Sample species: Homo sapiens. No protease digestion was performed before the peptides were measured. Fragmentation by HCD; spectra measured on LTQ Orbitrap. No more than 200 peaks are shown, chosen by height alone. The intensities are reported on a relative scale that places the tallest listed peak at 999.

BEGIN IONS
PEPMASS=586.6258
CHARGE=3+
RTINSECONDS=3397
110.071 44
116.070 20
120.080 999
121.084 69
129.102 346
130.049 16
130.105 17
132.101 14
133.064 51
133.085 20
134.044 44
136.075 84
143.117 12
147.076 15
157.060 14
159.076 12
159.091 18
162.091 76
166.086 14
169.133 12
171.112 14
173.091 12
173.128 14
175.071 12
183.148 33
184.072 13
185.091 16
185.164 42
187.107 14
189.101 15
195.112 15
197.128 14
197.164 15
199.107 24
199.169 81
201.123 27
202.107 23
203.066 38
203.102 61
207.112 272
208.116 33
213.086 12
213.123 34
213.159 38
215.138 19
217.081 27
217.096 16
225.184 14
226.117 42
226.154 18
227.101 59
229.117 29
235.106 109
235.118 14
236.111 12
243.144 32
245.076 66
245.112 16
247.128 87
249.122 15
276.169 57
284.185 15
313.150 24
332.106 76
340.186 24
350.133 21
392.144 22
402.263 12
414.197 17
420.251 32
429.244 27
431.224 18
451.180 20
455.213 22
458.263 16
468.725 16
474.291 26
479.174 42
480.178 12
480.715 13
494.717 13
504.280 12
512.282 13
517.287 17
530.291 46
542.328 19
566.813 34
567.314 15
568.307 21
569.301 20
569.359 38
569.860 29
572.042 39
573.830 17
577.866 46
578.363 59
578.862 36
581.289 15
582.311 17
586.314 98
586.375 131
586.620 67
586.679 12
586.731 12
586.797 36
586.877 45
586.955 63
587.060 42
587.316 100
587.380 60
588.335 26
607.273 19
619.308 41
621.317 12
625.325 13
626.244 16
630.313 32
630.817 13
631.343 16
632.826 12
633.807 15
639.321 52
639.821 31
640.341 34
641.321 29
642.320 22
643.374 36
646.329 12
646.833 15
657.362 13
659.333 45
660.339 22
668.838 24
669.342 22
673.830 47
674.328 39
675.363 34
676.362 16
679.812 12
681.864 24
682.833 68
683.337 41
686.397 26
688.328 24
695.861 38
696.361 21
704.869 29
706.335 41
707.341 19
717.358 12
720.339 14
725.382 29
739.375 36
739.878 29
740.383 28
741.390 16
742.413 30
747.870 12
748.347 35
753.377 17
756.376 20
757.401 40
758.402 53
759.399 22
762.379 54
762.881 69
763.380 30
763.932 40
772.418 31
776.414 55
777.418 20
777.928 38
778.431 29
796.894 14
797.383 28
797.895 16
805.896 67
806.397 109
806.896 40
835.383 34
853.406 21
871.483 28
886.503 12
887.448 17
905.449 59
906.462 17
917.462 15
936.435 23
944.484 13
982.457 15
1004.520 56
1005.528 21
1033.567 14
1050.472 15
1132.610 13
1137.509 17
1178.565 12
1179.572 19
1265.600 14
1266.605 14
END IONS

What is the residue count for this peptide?
15 residues long.

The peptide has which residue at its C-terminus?
Aspartate, written D.

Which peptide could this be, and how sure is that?
FSDEFKVETSNKVLD (confidence 99%)

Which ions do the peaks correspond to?
120.080 imm F; 121.084 imm F iso1; 134.044 y1; 175.071 int. SD-CO; 185.164 int. VL-CO; 203.066 int. SD; 207.112 a2; 208.116 a2 iso1; 213.159 int. VL; 217.081 int. DE-CO; 217.096 b2-H2O; 229.117 y2-H2O; 235.106 b2; 236.111 b2 iso1; 243.144 int. NK; 245.076 int. DE; 247.128 y2; 276.169 int. FK; 332.106 int. SDE; 350.133 b3; 392.144 int. DEF; 429.244 int. SNKV; 431.224 int. TSNK; 451.180 a4; 458.263 int. KVET; 474.291 y4; 479.174 b4; 480.178 b4 iso1; 504.280 int. EFKV; 566.813 y10(2+); 567.314 y10(2+) iso1; 586.620 p(3+); 588.335 y5; 626.244 b5; 631.343 y11-H2O(2+); 640.341 y11(2+); 675.363 y6; 676.362 y6 iso1; 695.861 y12-H2O(2+); 696.361 y12-H2O(2+) iso1; 704.869 y12(2+); 753.377 y13-H2O(2+); 756.376 b13(2+); 758.402 y7-H2O; 759.399 y7-H2O iso1; 762.379 y13(2+); 762.881 y13(2+) iso1; 763.380 y13(2+) iso2; 776.414 y7; 777.418 y7 iso1; 796.894 y14-H2O(2+); 797.383 y14-NH3(2+); 805.896 y14(2+); 806.397 y14(2+) iso1; 806.896 y14(2+) iso2; 853.406 b7; 887.448 y8-H2O; 905.449 y8; 982.457 b8; 1004.520 y9; 1005.528 y9 iso1; 1132.610 y10